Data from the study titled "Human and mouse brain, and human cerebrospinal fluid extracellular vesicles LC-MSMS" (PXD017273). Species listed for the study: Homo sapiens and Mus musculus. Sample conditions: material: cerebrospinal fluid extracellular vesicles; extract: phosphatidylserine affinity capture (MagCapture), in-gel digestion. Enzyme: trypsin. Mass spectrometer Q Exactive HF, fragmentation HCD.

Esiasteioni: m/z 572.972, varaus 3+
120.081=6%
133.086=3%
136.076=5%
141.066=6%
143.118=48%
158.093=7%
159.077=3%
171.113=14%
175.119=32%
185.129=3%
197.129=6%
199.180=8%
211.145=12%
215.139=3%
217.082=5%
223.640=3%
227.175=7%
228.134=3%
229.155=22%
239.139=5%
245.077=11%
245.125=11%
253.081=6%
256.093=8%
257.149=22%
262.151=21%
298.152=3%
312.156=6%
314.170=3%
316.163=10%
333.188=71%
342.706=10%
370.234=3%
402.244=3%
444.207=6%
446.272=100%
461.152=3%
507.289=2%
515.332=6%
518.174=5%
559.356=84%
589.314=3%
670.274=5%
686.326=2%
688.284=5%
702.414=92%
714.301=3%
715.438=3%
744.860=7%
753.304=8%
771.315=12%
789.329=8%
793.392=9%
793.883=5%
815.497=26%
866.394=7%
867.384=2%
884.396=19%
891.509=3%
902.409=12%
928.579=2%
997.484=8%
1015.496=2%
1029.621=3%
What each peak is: {"y1": 175.119, "y2": 262.151, "y3": 333.188, "y4": 446.272, "y4²⁺": 223.640, "y5": 559.356, "y6": 702.414, "y7": 815.497, "y8": 928.579, "y9": 1029.621, "b2": 171.113, "b3": 228.134, "b5": 444.207, "b7": 688.284, "b8": 789.329, "b9": 902.409, "b10": 1015.496, "y1-NH3": 158.093, "y2-NH3": 245.125, "y3-NH3": 316.163, "y6-H2O²⁺": 342.706, "b7-H2O": 670.274, "b8-H2O": 771.315, "b9-H2O": 884.396, "b10-H2O": 997.484, "a2": 143.118, "GT-H2O internal": 141.066, "GT internal": 159.077, "LA internal": 185.129, "TL-H2O internal": 197.129, "LI-CO internal": 199.180, "TL internal": 215.139, "TD internal": 217.082, "LI internal": 227.175, "IE[+14.0157]-CO internal": 229.155, "IE[+14.0157]-H2O internal": 239.139, "DE internal": 245.077, "IE[+14.0157] internal": 257.149, "LIE[+14.0157] internal": 370.234, "TDED internal": 461.152}
First choice: GLGTDEDTLIE[+14.0157]ILASR (0.90)
Chemical formula: C73H125N19O28; Theoretical neutral mass: 1715.8941 Da; Explained intensity: 86%; Bonds covered: 12 of 15; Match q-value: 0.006; From protein: Annexin A1 (ANXA1, P04083); Species: Homo sapiens; Neutral mass: 1715.894 Da; Residues whose order the peaks leave open: G1-L2, T4-D5, E6-D7